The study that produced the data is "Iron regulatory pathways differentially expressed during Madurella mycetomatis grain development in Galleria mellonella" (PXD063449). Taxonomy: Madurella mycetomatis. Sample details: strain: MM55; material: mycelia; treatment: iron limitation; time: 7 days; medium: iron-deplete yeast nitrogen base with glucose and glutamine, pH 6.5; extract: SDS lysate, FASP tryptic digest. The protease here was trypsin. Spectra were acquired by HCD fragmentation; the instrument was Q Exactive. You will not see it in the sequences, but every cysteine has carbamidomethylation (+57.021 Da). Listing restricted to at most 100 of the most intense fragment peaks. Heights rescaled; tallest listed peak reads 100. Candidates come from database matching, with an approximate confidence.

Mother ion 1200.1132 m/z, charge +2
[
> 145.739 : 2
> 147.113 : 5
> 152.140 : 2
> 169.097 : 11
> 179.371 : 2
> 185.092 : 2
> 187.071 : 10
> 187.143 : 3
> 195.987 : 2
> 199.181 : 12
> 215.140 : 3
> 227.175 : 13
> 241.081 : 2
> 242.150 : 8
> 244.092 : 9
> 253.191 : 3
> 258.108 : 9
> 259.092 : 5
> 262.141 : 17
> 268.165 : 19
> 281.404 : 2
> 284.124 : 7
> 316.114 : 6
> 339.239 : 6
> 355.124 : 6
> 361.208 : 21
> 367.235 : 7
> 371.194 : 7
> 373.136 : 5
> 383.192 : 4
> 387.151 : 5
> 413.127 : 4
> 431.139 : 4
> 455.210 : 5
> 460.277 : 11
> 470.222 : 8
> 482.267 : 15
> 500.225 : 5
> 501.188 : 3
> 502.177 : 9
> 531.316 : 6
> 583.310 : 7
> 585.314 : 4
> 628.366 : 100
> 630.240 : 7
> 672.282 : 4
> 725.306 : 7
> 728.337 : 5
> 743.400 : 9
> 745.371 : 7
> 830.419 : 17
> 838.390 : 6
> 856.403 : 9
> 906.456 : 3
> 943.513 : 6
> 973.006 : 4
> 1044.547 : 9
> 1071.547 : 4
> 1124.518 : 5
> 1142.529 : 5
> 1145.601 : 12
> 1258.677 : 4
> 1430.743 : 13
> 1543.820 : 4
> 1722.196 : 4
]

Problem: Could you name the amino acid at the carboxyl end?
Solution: The residue is lysine (K).

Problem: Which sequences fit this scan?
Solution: ILAGEEDQLGDITTLSDPAVVDK (confidence 0.99)

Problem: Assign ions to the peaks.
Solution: {"y_1": 147.113, "PA internal": 169.097, "GE internal": 187.071, "IT-CO internal": 187.143, "a_2": 199.181, "IT internal": 215.140, "b_2": 227.175, "EE-H2O internal": 241.081, "QL internal": 242.150, "DQ internal": 244.092, "AGE internal": 258.108, "EE internal": 259.092, "y_2": 262.141, "PAV internal": 268.165, "DPA internal": 284.124, "GEE internal": 316.114, "EDQ-H2O internal": 355.124, "y_3": 361.208, "PAVV internal": 367.235, "LAGE internal": 371.194, "EDQ internal": 373.136, "DPAV internal": 383.192, "AGEE internal": 387.151, "GEED internal": 431.139, "y_4": 460.277, "EEDQ internal": 502.177, "y_5": 531.316, "y_6": 628.366, "b_7": 728.337, "y_7": 743.400, "y_8": 830.419, "b_8-H2O": 838.390, "b_8": 856.403, "y_9": 943.513, "y_10": 1044.547, "b_11-NH3": 1124.518, "y_11": 1145.601, "y_12": 1258.677, "y_14": 1430.743, "y_15": 1543.820}

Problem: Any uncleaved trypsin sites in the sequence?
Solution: No missed sites.